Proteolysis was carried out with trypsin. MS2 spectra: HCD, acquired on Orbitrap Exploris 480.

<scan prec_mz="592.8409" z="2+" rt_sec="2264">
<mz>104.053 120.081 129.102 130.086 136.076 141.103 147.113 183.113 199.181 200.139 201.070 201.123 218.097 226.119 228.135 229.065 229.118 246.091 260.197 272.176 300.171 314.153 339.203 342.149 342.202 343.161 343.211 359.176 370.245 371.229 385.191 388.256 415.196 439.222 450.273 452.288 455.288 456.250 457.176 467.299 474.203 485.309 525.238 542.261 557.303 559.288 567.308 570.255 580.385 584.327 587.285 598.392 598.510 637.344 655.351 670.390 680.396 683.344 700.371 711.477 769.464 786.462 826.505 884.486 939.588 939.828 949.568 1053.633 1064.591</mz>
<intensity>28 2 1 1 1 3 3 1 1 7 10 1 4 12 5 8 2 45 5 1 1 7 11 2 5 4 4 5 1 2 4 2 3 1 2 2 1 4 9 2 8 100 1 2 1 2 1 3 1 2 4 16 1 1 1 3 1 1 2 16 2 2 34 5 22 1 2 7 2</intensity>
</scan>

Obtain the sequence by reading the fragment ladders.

Precursor at m/z 592.8409 and 2+, hence neutral mass 1183.667 Da.

Beginning at water plus a proton (19.018), read the y ions from the C-terminus:
y1 147.113: +128.095 = K
y2 260.197: +113.084 = L/I
y3 388.256: +128.059 = Q
y4 485.309: +97.053 = P
y5 598.392: +113.083 = L/I
y6 711.477: +113.085 = L/I
y7 826.505: +115.028 = D
y8 939.588: +113.083 = L/I
y9 1053.633: +114.045 = N
MH+ minus the last y ion: 131.04 = M

From the N-terminus, the b series, with one proton (1.007) as its origin:
b2 246.091: +245.084 = a gap that could be M + N
b3 359.176: +113.085 = L/I
b4 474.203: +115.027 = D
b5 587.285: +113.082 = L/I
b6 700.371: +113.086 = L/I

The peptide assignment is MNLDLIPQIK, for which the calculated mass is 1183.663 Da. Caveat: nothing in these steps tells L from I.

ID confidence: almost certain, 99%
Explained peaks: 104.05 = imm(M); 129.10 = y_1-H2O; 130.09 = y_1-NH3; 147.11 = y_1; 200.14 = internal NL-CO; 201.12 = internal LD-CO; 218.10 = a_2; 226.12 = internal PQ; 228.14 = internal NL; 229.07 = b_2-NH3; 229.12 = internal LD; 246.09 = b_2; 260.20 = y_2; 339.20 = internal IPQ; 342.15 = b_3-NH3; 342.20 = internal LDL; 343.16 = internal NLD; 359.18 = b_3; 370.25 = y_3-H2O; 371.23 = y_3-NH3; 388.26 = y_3; 452.29 = internal LIPQ; 455.29 = internal LDLI; 457.18 = b_4-NH3; 467.30 = y_4-H2O; 474.20 = b_4; 485.31 = y_4; 559.29 = a_5; 570.26 = b_5-NH3; 584.33 = p-NH3 2+; 587.29 = b_5; 598.39 = y_5; 683.34 = b_6-NH3; 700.37 = b_6; 711.48 = y_6; 826.51 = y_7; 939.59 = y_8; 1053.63 = y_9
Probably co-isolated: LWDVLVDPAR, charge 2, m/z 592.33; its peaks: 300.17 = b_2; 343.21 = y_3; 415.20 = b_3; 557.30 = y_5; 670.39 = y_6; 884.49 = y_8